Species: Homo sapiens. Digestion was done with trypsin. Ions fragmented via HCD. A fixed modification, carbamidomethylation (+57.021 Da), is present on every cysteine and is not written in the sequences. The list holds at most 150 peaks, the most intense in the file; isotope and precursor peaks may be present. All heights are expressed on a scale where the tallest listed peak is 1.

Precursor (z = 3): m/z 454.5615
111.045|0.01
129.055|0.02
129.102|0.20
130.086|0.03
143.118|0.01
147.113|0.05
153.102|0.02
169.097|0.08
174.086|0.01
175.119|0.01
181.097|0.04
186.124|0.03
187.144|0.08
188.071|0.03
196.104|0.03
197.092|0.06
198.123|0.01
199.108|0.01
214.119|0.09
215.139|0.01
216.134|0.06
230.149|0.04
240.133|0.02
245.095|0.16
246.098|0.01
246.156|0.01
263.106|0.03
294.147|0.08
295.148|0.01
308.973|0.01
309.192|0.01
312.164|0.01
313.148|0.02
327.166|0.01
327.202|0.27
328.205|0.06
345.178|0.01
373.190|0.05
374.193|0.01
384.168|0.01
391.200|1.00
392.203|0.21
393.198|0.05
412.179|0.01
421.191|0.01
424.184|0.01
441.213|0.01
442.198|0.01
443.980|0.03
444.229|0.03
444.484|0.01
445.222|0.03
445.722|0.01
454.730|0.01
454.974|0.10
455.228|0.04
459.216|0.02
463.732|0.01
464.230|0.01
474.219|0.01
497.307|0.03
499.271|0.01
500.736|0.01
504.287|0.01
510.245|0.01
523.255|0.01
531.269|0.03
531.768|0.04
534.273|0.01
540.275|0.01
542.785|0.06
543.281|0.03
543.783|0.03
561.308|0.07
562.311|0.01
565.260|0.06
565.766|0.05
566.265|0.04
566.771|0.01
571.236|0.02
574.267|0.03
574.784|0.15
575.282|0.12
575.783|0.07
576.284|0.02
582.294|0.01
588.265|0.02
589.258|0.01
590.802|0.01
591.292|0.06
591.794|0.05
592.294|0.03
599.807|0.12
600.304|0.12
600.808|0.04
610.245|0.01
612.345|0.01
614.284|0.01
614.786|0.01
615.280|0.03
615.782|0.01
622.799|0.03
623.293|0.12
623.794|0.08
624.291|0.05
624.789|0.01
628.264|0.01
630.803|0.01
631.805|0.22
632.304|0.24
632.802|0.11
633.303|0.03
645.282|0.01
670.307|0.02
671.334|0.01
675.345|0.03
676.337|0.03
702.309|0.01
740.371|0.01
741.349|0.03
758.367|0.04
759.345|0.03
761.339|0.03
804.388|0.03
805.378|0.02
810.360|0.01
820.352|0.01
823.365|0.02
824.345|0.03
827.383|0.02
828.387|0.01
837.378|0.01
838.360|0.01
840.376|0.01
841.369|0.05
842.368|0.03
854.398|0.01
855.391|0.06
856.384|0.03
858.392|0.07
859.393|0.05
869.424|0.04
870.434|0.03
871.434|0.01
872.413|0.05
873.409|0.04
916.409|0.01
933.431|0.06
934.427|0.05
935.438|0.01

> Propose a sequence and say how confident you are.
VNSKEENGIPM(ox)K, near certain, 99%

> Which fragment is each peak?
y1-H2O = 129.102 | y1-NH3 = 130.086 | y1 = 147.113 | a2 = 186.124 | y3²⁺ = 196.104 | b2-NH3 = 197.092 | internal SK-H2O = 198.123 | b2 = 214.119 | internal SK = 216.134 | y2-CH4SO = 230.149 | internal PM(ox) = 245.095 | internal PM(ox) M+1 = 246.098 | y2 = 294.147 | y2 M+1 = 295.148 | internal SKE-H2O = 327.166 | y3-CH4SO = 327.202 | y3-CH4SO M+1 = 328.205 | internal SKE = 345.178 | y3-H2O = 373.190 | y3-H2O M+1 = 374.193 | y3 = 391.200 | y3 M+1 = 392.203 | b8-NH3²⁺ = 421.191 | internal NSKE = 459.216 | internal SKEE = 474.219 | y5-CH4SO = 497.307 | y9-CH4SO²⁺ = 499.271 | y4 = 504.287 | y9²⁺ = 531.269 | y9²⁺ M+1 = 531.768 | b5-H2O = 540.275 | y10-CH4SO²⁺ = 542.785 | y10-CH4SO²⁺ M+1 = 543.281 | y10-CH4SO²⁺ M+2 = 543.783 | y5 = 561.308 | y5 M+1 = 562.311 | y10²⁺ = 574.784 | y10²⁺ M+1 = 575.282 | y10²⁺ M+2 = 575.783 | y10²⁺ M+3 = 576.284 | y11-CH4SO²⁺ = 599.807 | y11-CH4SO²⁺ M+1 = 600.304 | y11-CH4SO²⁺ M+2 = 600.808 | y11-H2O²⁺ = 622.799 | y11-NH3²⁺ = 623.293 | y11-NH3²⁺ M+1 = 623.794 | y11-NH3²⁺ M+2 = 624.291 | y11-NH3²⁺ M+3 = 624.789 | y11²⁺ = 631.805 | y11²⁺ M+1 = 632.304 | y11²⁺ M+2 = 632.802 | y11²⁺ M+3 = 633.303 | b6-NH3 = 670.307 | y6 = 675.345 | y7 = 804.388 | b8-H2O = 840.376 | b8-NH3 = 841.369 | b8-NH3 M+1 = 842.368 | b8 = 858.392 | b8 M+1 = 859.393 | y8-NH3 = 916.409 | y8 = 933.431 | y8 M+1 = 934.427 | y8 M+2 = 935.438

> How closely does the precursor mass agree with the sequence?
The theoretical value, m/z 454.5625, yields a relative error of -2.2 ppm.

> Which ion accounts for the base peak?
The peak at m/z 391.200 belongs to y3, i.e. the last 3 residues (PMK), charge 1+.

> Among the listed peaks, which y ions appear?
y1, y2, y3, y4, y5, y6, y7, y8, y9, y10 and y11.

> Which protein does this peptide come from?
Inorganic pyrophosphatase 2, mitochondrial (PPA2, Q9H2U2), residues 70 to 81.